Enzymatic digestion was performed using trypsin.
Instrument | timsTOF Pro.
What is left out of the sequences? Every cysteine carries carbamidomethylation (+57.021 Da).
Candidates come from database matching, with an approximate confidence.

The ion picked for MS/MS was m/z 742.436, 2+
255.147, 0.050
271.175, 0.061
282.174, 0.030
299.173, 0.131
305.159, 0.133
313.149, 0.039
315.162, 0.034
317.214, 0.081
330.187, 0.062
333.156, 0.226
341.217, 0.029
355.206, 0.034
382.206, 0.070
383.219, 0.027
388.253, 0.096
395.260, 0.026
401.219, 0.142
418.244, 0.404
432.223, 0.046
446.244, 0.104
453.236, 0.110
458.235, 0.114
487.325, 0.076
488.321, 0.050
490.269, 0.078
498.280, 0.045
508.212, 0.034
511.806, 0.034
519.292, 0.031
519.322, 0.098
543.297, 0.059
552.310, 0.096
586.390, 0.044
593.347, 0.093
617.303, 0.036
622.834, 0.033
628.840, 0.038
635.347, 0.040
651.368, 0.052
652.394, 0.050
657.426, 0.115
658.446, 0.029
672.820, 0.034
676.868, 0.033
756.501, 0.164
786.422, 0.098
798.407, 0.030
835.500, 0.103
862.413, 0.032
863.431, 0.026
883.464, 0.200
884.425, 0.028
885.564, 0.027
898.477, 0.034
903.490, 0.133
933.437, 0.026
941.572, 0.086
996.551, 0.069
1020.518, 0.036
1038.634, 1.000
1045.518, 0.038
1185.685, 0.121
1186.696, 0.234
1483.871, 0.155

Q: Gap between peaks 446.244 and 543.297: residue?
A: The difference is 97.053, which corresponds to proline (P), residue mass 97.053.

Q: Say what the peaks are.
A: 317.214: y3 +LGK, 388.253: y4 +A, 487.325: y5 +V, 586.390: y6 +V, 657.426: y7 +A, 756.501: y8 +V, 941.572: y10 +GQ, 1038.634: y11 +P, 1185.685: y12 +F, 593.347: y12++, 299.173: b4, 446.244: b5 +F, 543.297: b6 +P, 898.477: b10, 271.175: a4, 418.244: a5, 333.156: internal GGAF, 341.217: internal AVVA, 382.206: internal PGQV, 552.310: internal PGQVAV

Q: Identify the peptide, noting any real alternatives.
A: IGGAFPGQVAVVALGK
How sure: secure, 99%

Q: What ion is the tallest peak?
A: The peak at m/z 1038.634 belongs to y11, i.e. the last 11 residues (PGQVAVVALGK), charge 1+.

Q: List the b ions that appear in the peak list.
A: b4, b5, b6 and b10.